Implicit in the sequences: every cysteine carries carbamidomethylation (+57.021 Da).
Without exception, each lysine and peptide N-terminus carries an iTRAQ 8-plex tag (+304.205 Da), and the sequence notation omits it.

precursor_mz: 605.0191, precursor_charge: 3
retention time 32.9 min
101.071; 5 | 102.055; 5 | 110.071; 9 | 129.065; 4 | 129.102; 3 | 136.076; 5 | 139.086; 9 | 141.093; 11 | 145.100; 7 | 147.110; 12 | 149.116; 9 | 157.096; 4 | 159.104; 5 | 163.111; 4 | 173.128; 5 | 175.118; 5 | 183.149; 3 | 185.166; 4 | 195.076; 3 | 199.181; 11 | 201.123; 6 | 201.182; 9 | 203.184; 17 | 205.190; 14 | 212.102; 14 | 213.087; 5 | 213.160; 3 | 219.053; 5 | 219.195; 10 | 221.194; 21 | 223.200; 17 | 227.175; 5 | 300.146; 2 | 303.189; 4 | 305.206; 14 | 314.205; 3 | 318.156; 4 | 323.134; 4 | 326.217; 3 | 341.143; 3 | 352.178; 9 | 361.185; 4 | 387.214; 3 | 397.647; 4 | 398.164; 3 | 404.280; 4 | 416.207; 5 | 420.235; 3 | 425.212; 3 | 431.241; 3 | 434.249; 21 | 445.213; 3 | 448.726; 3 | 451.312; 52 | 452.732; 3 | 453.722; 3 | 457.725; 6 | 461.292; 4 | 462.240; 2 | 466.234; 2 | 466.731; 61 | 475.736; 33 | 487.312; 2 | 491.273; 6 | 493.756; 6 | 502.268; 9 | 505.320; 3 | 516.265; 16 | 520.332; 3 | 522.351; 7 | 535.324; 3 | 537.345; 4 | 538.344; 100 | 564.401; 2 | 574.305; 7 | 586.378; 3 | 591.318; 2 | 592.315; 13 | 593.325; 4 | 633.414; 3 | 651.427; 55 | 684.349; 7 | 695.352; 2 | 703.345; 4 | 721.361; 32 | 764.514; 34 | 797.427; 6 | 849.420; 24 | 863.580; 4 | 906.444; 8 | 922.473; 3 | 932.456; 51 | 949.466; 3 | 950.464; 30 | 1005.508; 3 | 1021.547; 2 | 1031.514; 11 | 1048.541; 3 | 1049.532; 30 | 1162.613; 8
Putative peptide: EGTEQTVILSK - almost certain
Modified residues: only the fixed ones
Calculated monoisotopic mass: 1812.0454 Da
Matched intensity: 51%
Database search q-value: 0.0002
Observed mass: 1812.035 Da
Residues whose order the peaks leave open: none
Marked peaks: immonium Q at 101.071; immonium E at 102.055; int(TV-CO) at 173.128; int(TV) at 201.123; int(IL) at 227.175; int(TVI) at 314.205; y3++ at 326.217; b1+ at 434.249; y1+ at 451.312; b2+ at 491.273; y2-H2O+ at 520.332; y2+ at 538.344; b3-H2O+ at 574.305; b3+ at 592.315; y3-H2O+ at 633.414; y3+ at 651.427; b4-H2O+ at 703.345; b4+ at 721.361; y4+ at 764.514; b5+ at 849.420; y5+ at 863.580; a6+ at 922.473; b6-H2O+ at 932.456; b6+ at 950.464; b7-H2O+ at 1031.514; b7+ at 1049.532; b8+ at 1162.613

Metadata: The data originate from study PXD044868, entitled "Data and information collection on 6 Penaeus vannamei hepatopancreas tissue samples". organism=Penaeus vannamei. Sample conditions: material: hepatopancreas; treatment: white spot syndrome virus infection; time: 12 h post infection. The proteins had been digested by trypsin. What were the spectra measured on? Q Exactive HF.